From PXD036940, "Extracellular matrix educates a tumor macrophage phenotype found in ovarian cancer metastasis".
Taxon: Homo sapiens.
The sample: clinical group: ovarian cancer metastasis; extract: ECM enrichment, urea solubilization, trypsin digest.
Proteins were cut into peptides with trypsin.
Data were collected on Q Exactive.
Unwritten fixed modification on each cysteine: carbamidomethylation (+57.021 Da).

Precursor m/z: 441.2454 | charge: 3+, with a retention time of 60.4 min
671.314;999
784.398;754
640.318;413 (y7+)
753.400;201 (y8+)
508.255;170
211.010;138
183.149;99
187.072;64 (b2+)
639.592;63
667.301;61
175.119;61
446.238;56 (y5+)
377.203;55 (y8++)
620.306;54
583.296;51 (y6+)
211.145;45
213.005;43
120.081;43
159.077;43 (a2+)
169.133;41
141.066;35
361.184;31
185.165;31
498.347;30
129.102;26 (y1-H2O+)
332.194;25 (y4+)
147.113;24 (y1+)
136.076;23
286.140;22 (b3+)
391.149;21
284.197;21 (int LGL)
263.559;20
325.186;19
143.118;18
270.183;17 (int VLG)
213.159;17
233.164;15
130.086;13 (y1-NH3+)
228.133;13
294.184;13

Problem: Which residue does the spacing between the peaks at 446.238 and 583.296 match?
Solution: The gap comes to 137.058. The residue that fits is histidine (H), residue mass 137.059.

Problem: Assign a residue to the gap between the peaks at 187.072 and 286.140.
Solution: The peaks are 99.068 apart, matching valine (V) with residue mass 99.068.

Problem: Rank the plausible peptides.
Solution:
  GEVLGLLGHNGAGK	0.98

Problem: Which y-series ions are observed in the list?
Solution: y1, y4, y5, y6, y7 and y8.

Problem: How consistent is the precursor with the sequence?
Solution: Referenced to the computed m/z of 441.2456, the error is -0.5 ppm.

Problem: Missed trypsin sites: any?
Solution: There are none.

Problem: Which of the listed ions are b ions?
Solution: b2 and b3.